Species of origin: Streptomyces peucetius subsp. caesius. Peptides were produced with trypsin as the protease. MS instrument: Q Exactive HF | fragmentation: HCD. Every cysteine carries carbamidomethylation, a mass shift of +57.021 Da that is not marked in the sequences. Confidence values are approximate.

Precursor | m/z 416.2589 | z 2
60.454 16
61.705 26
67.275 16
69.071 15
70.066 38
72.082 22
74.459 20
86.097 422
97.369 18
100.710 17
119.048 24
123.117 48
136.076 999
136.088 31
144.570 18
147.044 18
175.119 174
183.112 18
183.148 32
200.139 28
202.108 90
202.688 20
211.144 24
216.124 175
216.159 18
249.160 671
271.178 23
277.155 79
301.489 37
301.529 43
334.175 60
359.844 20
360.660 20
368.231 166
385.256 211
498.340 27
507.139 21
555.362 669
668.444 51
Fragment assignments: {"y1": 175.119, "y3": 385.256, "y4": 498.340, "y5": 555.362, "y6": 668.444, "b2": 277.155, "b3": 334.175, "y2-NH3": 271.178, "y3-NH3": 368.231, "a2": 249.160, "internal-IP-CO": 183.148, "internal-IP": 211.144, "P immonium": 70.066, "L/I immonium": 86.097, "Y immonium": 136.076}
Assignment: YIGIPLR - 99%
Formula: C40H66N10O9
Calculated monoisotopic mass: 830.5014 Da
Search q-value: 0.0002
Observed mass: 830.503 Da
Residues the ladder does not order: P5-L6